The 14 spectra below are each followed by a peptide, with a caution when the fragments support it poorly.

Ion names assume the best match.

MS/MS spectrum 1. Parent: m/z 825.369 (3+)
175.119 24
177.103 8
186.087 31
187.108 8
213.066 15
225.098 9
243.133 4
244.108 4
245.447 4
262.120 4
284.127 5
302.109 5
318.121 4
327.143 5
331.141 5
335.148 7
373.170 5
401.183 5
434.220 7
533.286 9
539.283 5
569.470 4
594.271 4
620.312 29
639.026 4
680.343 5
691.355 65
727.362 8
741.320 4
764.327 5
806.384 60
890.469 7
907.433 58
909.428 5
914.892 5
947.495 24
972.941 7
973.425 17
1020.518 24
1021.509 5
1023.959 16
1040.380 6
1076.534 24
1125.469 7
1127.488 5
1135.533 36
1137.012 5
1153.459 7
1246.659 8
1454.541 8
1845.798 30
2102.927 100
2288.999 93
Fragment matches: 2102.927 -> y18+ | 2288.999 -> y19+ | 691.355 -> y6+ | 806.384 -> y7+ | 907.433 -> y8+ | 1135.533 -> y10+ | 186.087 -> b2+ | 1845.798 -> y15+ | 620.312 -> y5+ | 175.119 -> y1+ | 1020.518 -> y9+ | 533.286 -> y4+ | 187.108 -> int SV | 972.941 -> y16++ | 335.148 -> y2+ | 434.220 -> y3+ | 1125.469 -> a10+ | 1153.459 -> b10+ | 1040.380 -> b9+ | 373.170 -> int DASV | 914.892 -> y15-NH3++ | 318.121 -> y2-NH3+ | 244.108 -> int WG
Leading candidate: GQWGTVC[Carbamidomethyl]DNLWDLTDASVVC[Carbamidomethyl]R + a sodium ion in place of a proton (+21.982 Da) (site open)
Confidence: 90%

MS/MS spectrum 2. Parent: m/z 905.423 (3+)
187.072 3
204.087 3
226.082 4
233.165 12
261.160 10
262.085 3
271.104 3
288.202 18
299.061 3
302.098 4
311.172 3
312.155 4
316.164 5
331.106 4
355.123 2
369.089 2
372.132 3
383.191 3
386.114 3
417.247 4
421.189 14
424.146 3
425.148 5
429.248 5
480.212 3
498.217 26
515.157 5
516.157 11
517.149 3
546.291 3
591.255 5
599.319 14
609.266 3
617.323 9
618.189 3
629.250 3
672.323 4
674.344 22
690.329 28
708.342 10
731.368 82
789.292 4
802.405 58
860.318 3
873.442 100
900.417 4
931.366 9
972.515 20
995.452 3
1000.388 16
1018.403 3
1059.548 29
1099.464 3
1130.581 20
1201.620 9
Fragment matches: 873.442 -> y9+ | 731.368 -> y7+ | 802.405 -> y8+ | 1059.548 -> y11+ | 690.329 -> b6-H2O+ | 498.217 -> int PVDAD | 674.344 -> y6+ | 1130.581 -> y12+ | 972.515 -> y10+ | 288.202 -> y2+ | 599.319 -> y5-H2O+ | 421.189 -> b3+ | 233.165 -> a2+ | 708.342 -> b6+ | 261.160 -> b2+ | 1201.620 -> y13+ | 617.323 -> y5+ | 591.255 -> b5-H2O+ | 312.155 -> int PVD | 302.098 -> int DAD | 417.247 -> y3+ | 672.323 -> y14-H2O++ | 383.191 -> int PVDA | 187.072 -> int DA | 609.266 -> b5+ | 546.291 -> y4+ | 262.085 -> int C[Carbamidomethyl]T
Leading candidate: FIC[Carbamidomethyl]TSVPVDADM[Oxidation]C[Carbamidomethyl]AASVAAGGAEELR picked at isotope +1
Confidence: 70%
Close rivals: FIC[Carbamidomethyl]TSVP[Oxidation]VDADMC[Carbamidomethyl]AASVAAGGAEELR picked at isotope +1 (20%)

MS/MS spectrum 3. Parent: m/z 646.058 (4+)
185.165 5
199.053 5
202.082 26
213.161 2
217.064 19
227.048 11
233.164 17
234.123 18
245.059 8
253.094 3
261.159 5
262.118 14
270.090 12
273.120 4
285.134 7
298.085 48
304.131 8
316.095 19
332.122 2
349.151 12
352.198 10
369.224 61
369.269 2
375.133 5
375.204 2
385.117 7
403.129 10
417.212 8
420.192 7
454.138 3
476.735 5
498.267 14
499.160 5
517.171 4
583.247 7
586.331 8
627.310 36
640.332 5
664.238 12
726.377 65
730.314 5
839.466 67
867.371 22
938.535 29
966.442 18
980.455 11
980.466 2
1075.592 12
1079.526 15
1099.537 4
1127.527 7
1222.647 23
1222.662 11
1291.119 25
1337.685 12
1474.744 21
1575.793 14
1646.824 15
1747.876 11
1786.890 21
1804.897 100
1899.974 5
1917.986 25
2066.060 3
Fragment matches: 1804.897 -> y16+ | 839.466 -> y7+ | 726.377 -> y6+ | 369.224 -> y3+ | 298.085 -> b3-H2O+ | 627.310 -> y5+ | 938.535 -> y8+ | 202.082 -> int SN | 1917.986 -> y17+ | 1291.119 -> precursor++ | 1474.744 -> y12+ | 1786.890 -> y16-H2O+ | 217.064 -> a2+ | 316.095 -> b3+ | 234.123 -> int NF-CO | 233.164 -> int FL-CO | 1646.824 -> y14+ | 262.118 -> int NF | 498.267 -> y4+ | 1575.793 -> y13+ | 1337.685 -> y11+ | 349.151 -> int SNF | 1075.592 -> y9+ | 664.238 -> b6+ | 227.048 -> b2-H2O+ | 1747.876 -> y15+ | 1222.662 -> y10+ | 352.198 -> y3-NH3+ | 403.129 -> b4+ | 245.059 -> b2+ | 285.134 -> int FH | 385.117 -> b4-H2O+ | 185.165 -> int VI-CO | 261.159 -> int FL | 375.133 -> a4+ | 499.160 -> b5-H2O+ | 1899.974 -> y17-H2O+ | 273.120 -> int ASN | 517.171 -> b5+ | 253.094 -> int HD | 213.161 -> int VI | 375.204 -> int NFL
Leading candidate: C[Pyro-carbamidomethyl]TASNFLGTATHDFHVIVEEPPR
Confidence: 75%

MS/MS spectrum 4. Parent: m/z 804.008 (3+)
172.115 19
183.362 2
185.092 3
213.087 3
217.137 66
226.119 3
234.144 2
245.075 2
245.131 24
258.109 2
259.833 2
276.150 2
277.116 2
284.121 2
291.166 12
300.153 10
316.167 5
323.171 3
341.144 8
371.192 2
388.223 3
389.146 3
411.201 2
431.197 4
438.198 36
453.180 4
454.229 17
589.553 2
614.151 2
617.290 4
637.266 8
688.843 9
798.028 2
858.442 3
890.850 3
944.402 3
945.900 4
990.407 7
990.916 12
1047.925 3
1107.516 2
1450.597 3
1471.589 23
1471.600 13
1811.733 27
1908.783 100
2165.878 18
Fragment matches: 1908.783 -> y17+ | 217.137 -> a2+ | 1811.733 -> y16+ | 245.131 -> b2+ | 2165.878 -> y20+ | 454.229 -> y4+ | 990.916 -> y18++ M+1 | 291.166 -> y3+ | 300.153 -> int LAD | 990.407 -> y18++ | 316.167 -> b3+ | 945.900 -> y17-H2O++ | 617.290 -> y5+ | 431.197 -> b4+ | 226.119 -> int PQ | 323.171 -> int PPQ | 1047.925 -> y19++ | 185.092 -> int PS | 858.442 -> y8+ | 258.109 -> int ADA | 284.121 -> int DAP | 371.192 -> int LADA | 234.144 -> y2+
Leading candidate: MLADAPPQDPSC[Carbamidomethyl]C[Carbamidomethyl]SGALYYGSK plus a sodium ion in place of a proton (+21.982 Da), site not determined
Confidence: 40%

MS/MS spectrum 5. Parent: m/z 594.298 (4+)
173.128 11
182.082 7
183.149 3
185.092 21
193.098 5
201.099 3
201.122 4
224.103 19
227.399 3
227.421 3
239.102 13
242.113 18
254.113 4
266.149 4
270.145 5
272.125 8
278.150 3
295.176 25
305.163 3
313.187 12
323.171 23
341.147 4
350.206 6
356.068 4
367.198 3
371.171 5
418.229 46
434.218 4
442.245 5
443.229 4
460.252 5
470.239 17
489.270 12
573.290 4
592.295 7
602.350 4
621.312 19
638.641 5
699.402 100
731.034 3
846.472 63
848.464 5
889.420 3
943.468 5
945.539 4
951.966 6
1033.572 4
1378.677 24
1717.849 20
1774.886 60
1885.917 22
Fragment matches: 1774.886 -> y15+ | 1378.677 -> y11+ | 1885.917 -> y16-NH3+ | 185.092 -> b2+ | 1717.849 -> y14+ | 621.312 -> y10++ | 272.125 -> b3+ | 592.295 -> y15+++ | 951.966 -> y16++ | 943.468 -> y16-NH3++ | 254.113 -> b3-H2O+ | 573.290 -> y14+++ | 434.218 -> y3+ | 341.147 -> b4-H2O+
Leading candidate: SPSSLQGPELHGWRPPVDC[Carbamidomethyl]VR
Confidence: 90%
Theoretical neutral mass: 2373.1648 Da
Explained intensity: 31%
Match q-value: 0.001

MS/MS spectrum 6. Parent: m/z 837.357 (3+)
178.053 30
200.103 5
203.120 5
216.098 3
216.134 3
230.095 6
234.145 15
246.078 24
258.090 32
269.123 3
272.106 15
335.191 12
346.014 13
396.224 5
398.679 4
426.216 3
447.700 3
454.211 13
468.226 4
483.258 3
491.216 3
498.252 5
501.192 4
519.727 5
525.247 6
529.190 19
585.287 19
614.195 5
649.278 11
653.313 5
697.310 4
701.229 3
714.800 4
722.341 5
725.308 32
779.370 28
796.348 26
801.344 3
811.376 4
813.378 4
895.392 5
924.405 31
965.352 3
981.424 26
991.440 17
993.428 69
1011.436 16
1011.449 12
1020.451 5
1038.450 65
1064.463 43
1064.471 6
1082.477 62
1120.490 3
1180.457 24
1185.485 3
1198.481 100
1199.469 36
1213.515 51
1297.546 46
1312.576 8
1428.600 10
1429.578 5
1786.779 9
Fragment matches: 1198.481 -> y11+ | 993.428 -> b9-H2O+ | 1038.450 -> y10+ | 1082.477 -> b10+ | 1213.515 -> b11+ | 1297.546 -> y12+ | 1064.463 -> b10-H2O+ | 258.090 -> int PC[Carbamidomethyl] | 725.308 -> b6+ | 924.405 -> b8+ | 779.370 -> y7+ | 981.424 -> y9+ | 796.348 -> b7+ | 1180.457 -> y11-H2O+ | 529.190 -> b4+ | 585.287 -> y5+ | 991.440 -> y19++ | 1011.436 -> b9+ | 234.145 -> y2+ | 272.106 -> b2+ | 454.211 -> int PC[Carbamidomethyl]PV | 335.191 -> y3+ | 649.278 -> y12++ | 1428.600 -> y13+ | 1312.576 -> b12+ | 230.095 -> int PC[Carbamidomethyl]-CO | 525.247 -> int PC[Carbamidomethyl]PVA | 498.252 -> y4+ | 396.224 -> int PVAQ | 519.727 -> y10++ | 722.341 -> y6+ | 1020.451 -> y10-H2O+ | 200.103 -> int AQ | 714.800 -> y13++ | 398.679 -> b7++ | 501.192 -> a4+ | 447.700 -> y8++ | 216.134 -> y2-H2O+ | 483.258 -> int PVAQS | 216.098 -> int QS | 491.216 -> y9++
Leading candidate: C[Pyro-carbamidomethyl]KPC[Carbamidomethyl]PVAQSAMVC[Carbamidomethyl]GSDGHSYTSK
Confidence: 75%

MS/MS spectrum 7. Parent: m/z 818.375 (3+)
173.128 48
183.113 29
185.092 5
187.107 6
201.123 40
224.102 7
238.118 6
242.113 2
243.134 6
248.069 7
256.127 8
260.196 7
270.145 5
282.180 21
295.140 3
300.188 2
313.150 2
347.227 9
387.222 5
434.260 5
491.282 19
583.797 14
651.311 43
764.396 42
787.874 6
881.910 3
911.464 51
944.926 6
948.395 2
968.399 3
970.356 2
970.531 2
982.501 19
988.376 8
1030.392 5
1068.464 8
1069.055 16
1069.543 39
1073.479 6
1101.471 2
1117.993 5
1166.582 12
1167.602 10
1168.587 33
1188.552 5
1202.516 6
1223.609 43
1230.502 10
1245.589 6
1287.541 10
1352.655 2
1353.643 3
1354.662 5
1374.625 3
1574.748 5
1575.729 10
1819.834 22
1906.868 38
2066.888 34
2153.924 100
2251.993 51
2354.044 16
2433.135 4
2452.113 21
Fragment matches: no ion series assigned
Leading candidate: none found

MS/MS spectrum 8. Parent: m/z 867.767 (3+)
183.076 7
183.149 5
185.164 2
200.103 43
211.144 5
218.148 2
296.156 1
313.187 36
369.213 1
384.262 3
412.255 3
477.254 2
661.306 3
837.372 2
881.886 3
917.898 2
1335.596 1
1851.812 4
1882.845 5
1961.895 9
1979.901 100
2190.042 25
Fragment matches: 1979.901 -> y18+ | 200.103 -> b2+ | 313.187 -> b3+ | 2190.042 -> y20+ | 1961.895 -> y18-H2O+ | 183.076 -> b2-NH3+ | 1882.845 -> y17+ | 211.144 -> int PL | 183.149 -> int PL-CO | 412.255 -> b4+ | 384.262 -> a4+ | 218.148 -> y2+ | 477.254 -> y4+ | 296.156 -> b3-NH3+ | 1335.596 -> y12+
Leading candidate: AQLVPLPPSTYVEFTVSGTDC[Carbamidomethyl]VAK and a sodium ion in place of a proton (+21.982 Da), position not fixed by the fragments
Confidence: 40%

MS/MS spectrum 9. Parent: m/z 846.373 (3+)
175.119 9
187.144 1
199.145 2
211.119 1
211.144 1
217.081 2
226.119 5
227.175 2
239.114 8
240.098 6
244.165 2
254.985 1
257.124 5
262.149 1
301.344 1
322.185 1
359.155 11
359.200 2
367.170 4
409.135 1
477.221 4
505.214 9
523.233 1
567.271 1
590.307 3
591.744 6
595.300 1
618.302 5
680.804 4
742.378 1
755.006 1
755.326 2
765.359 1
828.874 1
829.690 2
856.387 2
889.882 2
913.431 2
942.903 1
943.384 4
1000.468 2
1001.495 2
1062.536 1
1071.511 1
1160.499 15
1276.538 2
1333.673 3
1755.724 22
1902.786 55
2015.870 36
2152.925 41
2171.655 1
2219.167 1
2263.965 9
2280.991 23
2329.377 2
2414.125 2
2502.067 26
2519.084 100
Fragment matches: 1902.786 -> y16+ | 2152.925 -> y18+ | 2015.870 -> y17+ | 2280.991 -> y19+ | 1755.724 -> y15+ | 1160.499 -> y9+ | 505.214 -> b4-NH3+ | 2263.965 -> y19-NH3+ | 175.119 -> y1+ | 239.114 -> b2-H2O+ | 240.098 -> b2-NH3+ | 257.124 -> b2+ | 618.302 -> b5-NH3+ | 680.804 -> b12-NH3++ | 367.170 -> b3-H2O+ | 943.384 -> y16-NH3++ | 913.431 -> y7+ | 1000.468 -> y8+ | 942.903 -> y16-H2O++ | 742.378 -> y5+ | 595.300 -> y4+ | 322.185 -> y2+ | 765.359 -> b6-NH3+
Leading candidate: QQQHLFGSNVTDC[Carbamidomethyl]SGNFC[Carbamidomethyl]LFR and a sodium ion in place of a proton (+21.982 Da), position not fixed by the fragments
Confidence: 90%

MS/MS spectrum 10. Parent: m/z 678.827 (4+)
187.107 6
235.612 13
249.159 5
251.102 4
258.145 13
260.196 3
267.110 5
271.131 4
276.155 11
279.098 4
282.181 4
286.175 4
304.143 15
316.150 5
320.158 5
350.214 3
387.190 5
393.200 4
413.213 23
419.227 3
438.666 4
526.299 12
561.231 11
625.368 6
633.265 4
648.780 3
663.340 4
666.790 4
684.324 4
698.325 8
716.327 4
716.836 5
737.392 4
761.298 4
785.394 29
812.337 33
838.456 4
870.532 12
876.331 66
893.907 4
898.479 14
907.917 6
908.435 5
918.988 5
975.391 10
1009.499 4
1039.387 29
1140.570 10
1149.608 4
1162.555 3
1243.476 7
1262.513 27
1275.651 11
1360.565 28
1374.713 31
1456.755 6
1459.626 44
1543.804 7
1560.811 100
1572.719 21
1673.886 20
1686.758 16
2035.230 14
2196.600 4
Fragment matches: no ion series assigned
Leading candidate: no peptide assigned

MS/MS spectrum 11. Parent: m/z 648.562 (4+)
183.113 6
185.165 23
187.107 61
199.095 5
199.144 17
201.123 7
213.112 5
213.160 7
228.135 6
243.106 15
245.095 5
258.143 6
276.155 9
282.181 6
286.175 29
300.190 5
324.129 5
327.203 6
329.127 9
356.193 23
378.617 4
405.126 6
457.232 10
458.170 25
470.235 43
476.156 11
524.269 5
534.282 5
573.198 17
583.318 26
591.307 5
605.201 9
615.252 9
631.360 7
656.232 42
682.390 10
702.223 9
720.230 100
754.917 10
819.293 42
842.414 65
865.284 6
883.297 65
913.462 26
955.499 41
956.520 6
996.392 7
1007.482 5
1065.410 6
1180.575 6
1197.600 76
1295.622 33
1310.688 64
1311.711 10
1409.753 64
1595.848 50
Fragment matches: 720.230 -> b6+ | 1197.600 -> y9+ | 883.297 -> b7+ | 842.414 -> y6+ | 1310.688 -> y10+ | 1409.753 -> y11+ | 187.107 -> int SV | 1595.848 -> y13+ | 470.235 -> y3+ | 656.232 -> b6-CH4SO+ | 819.293 -> b7-CH4SO+ | 955.499 -> y7+ | 286.175 -> int SVV | 583.318 -> y4+ | 458.170 -> int PC[Carbamidomethyl]AE | 185.165 -> int VL-CO | 356.193 -> int LNQ | 199.144 -> int VV | 573.198 -> int PC[Carbamidomethyl]AED | 243.106 -> int NQ | 476.156 -> b4+ | 682.390 -> y5+ | 754.917 -> y12++ | 702.223 -> b6-H2O+ | 605.201 -> b5+ | 329.127 -> int PC[Carbamidomethyl]A | 276.155 -> y2+ | 201.123 -> int LS | 213.160 -> int VL | 996.392 -> b8+ | 228.135 -> y5+++ | 405.126 -> b3+ | 183.113 -> int LS-H2O | 1065.410 -> b9-H2O+ | 865.284 -> b7-H2O+ | 1180.575 -> y9-NH3+ | 282.181 -> int LSV-H2O | 258.143 -> y2-H2O+ | 327.203 -> int VLN | 245.095 -> b2+ | 324.129 -> int H[Carbamidomethyl]E | 300.190 -> int LSV
Leading candidate: M[Oxidation]PC[Carbamidomethyl]AEDYLSVVLNQLC[Carbamidomethyl]VLH[Carbamidomethyl]EK
Confidence: 65%
Close rivals: MP[Oxidation]C[Carbamidomethyl]AEDYLSVVLNQLC[Carbamidomethyl]VLH[Carbamidomethyl]EK (10%)

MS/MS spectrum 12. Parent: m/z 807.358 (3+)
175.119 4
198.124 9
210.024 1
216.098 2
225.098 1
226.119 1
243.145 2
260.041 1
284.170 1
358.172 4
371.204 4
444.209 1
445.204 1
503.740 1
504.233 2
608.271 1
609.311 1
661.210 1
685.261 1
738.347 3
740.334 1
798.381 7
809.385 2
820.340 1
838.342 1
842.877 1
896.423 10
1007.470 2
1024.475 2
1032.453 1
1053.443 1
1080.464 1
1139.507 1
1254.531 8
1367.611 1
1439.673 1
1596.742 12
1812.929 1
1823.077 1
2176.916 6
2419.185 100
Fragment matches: 896.423 -> y8+ | 1254.531 -> y11+ | 371.204 -> y3+ | 358.172 -> b3+ | 738.347 -> y6+ | 1007.470 -> y9-NH3+ | 243.145 -> b2+ | 809.385 -> y7+ | 504.233 -> y9-NH3++ | 1024.475 -> y9+ | 1139.507 -> y10+ | 503.740 -> y9-H2O++ | 1053.443 -> b9+ | 838.342 -> b7+ | 820.340 -> b7-H2O+ | 1080.464 -> y19-H2O++ | 284.170 -> y2+ | 445.204 -> b4+ | 609.311 -> y5+ | 1367.611 -> y12+ | 444.209 -> int SQLD | 608.271 -> b5+ | 226.119 -> b2-NH3+
Leading candidate: [Carbamidomethyl]-GKDSYETSQLDDQSAETHSHK
Confidence: 65%
Close rivals: GK[Carbamidomethyl]DSYETSQLDDQSAETHSHK (5%)

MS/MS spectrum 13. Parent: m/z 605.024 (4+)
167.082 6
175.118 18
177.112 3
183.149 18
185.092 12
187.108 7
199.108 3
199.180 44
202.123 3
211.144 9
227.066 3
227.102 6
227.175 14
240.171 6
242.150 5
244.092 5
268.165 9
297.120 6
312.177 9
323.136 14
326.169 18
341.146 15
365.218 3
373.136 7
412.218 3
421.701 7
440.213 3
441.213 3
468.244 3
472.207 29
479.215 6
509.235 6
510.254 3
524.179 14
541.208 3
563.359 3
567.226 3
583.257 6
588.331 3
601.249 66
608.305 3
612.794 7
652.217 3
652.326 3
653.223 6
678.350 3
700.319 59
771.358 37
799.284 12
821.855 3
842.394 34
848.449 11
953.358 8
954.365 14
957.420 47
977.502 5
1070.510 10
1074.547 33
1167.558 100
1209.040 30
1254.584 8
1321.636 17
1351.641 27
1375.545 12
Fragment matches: 1167.558 -> y10+ | 601.249 -> y4+ | 700.319 -> y5+ | 957.420 -> y8+ | 199.180 -> a2+ | 771.358 -> y6+ | 842.394 -> y7+ | 1209.040 -> precursor++ | 472.207 -> y3+ | 1351.641 -> y12+ | 175.118 -> y1+ | 326.169 -> int PLD | 183.149 -> int IP-CO | 227.175 -> b2+ | 185.092 -> int PS | 799.284 -> b6+ | 1070.510 -> y9+ | 312.177 -> y2+ | 268.165 -> int PGI | 211.144 -> int IP | 1254.584 -> y11+ | 953.358 -> b8+ | 421.701 -> y7++ | 167.082 -> int PS-H2O | 479.215 -> y8++ | 244.092 -> int QD | 242.150 -> int LQ | 365.218 -> int PGIP | 468.244 -> int PLDAA | 652.217 -> b5+ | 510.254 -> int PSPLD
Leading candidate: LLQDEFPGIPSPLDAAVEC[Carbamidomethyl]HR, carrying an iron(III) ion in place of three protons (+52.911 Da) at an undetermined site
Confidence: 90%

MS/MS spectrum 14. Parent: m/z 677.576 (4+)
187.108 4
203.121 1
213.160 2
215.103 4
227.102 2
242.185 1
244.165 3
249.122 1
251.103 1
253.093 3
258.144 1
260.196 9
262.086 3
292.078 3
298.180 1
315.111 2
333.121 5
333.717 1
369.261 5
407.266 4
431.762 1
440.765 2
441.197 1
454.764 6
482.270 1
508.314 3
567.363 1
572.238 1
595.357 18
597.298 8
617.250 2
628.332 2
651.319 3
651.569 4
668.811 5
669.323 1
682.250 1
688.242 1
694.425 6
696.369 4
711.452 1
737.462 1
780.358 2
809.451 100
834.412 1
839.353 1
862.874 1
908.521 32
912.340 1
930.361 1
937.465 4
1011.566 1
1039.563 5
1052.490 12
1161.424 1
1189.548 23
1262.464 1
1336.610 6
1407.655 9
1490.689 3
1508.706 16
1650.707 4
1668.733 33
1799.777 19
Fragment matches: 809.451 -> b7+ | 1668.733 -> y13+ | 908.521 -> b8+ | 1189.548 -> y9+ | 1799.777 -> y14+ | 595.357 -> b5+ | 1508.706 -> y12+ | 1052.490 -> y8+ | 260.196 -> y2+ | 1407.655 -> y11+ | 454.764 -> b8++ | 694.425 -> b6+ | 1336.610 -> y10+ | 369.261 -> b3+ | 668.811 -> y10++ | 333.121 -> int C[Carbamidomethyl]TA | 1039.563 -> b9+ | 187.108 -> int VD-CO | 215.103 -> int VD | 937.465 -> y7+ | 407.266 -> y3+ | 508.314 -> y4+ | 292.078 -> int MC[Carbamidomethyl] | 1490.689 -> y12-H2O+ | 253.093 -> int HD | 262.086 -> int C[Carbamidomethyl]T | 213.160 -> b2+ | 315.111 -> int C[Carbamidomethyl]TA-H2O | 227.102 -> int PE | 1011.566 -> a9+ | 567.363 -> a5+ | 441.197 -> int PEVD | 249.122 -> int TF | 242.185 -> y2-H2O+ | 298.180 -> b5++ | 482.270 -> int VRPE
Leading candidate: LVRPEVDVMC[Carbamidomethyl]TAFHDNE[Carbamidomethyl]ETFLK
Confidence: 35%
Close rivals: LVRPEVDVMC[Carbamidomethyl]TAFHDNEE[Carbamidomethyl]TFLK (35%)

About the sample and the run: The specimen is from Homo sapiens. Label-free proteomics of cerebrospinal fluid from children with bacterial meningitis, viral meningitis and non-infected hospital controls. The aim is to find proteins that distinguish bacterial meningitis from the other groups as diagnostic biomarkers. Proteins were proteolysed with trypsin. Analysis was carried out on Q Exactive. Peaks come from MaxQuant's processed lists, in which most multiply charged fragments are given as 1+.